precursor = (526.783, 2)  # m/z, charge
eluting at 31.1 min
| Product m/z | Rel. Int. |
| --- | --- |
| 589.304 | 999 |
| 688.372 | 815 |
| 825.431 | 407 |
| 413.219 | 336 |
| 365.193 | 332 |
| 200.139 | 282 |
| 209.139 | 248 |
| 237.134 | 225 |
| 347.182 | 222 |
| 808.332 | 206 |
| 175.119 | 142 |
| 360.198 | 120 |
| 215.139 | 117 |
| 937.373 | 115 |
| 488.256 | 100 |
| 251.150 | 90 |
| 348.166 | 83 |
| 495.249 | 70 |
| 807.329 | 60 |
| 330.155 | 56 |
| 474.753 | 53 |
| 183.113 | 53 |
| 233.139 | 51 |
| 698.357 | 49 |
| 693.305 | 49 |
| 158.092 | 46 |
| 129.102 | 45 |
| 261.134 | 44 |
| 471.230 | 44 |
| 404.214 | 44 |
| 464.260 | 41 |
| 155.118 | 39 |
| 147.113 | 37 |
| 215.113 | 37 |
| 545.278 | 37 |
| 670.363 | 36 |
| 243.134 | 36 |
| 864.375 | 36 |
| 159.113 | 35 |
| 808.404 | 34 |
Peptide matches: {"NLHVTQGAGR": 0.99}
Calculated monoisotopic mass: 1051.5523 Da | Share of listed intensity explained: 76% | Bonds covered: 6 of 9 | Source protein: Dihydropyrimidinase-related protein 3 (DPYSL3, Q14195) | Taxon: Homo sapiens | Precursor neutral mass: 1051.551 Da
Marked peaks: 589.30 -> y6 | 688.37 -> y7 | 825.43 -> y8 | 413.22 -> y8++ | 365.19 -> b3 | 200.14 -> a2 | 209.14 -> int HV-CO | 237.13 -> int HV | 175.12 -> y1 | 360.20 -> y4 | 488.26 -> y5 | 251.15 -> int LH | 348.17 -> b3-NH3 | 158.09 -> y1-NH3 | 471.23 -> y5-NH3 | 404.21 -> y8-H2O++ | 464.26 -> b4 | 215.11 -> y2-NH3 | 670.36 -> y7-H2O | 808.40 -> y8-NH3

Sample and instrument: This one is from Homo sapiens. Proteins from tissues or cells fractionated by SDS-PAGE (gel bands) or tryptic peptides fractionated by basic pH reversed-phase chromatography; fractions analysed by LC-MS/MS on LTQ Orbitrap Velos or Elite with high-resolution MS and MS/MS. Experimental condition: clinical group: histologically normal; time: fetal; material: brain; extract: basic reversed-phase peptide fractionation; method: basic reversed-phase fractionation, LTQ Orbitrap Elite; fraction: 22. Fragmentation was done with HCD.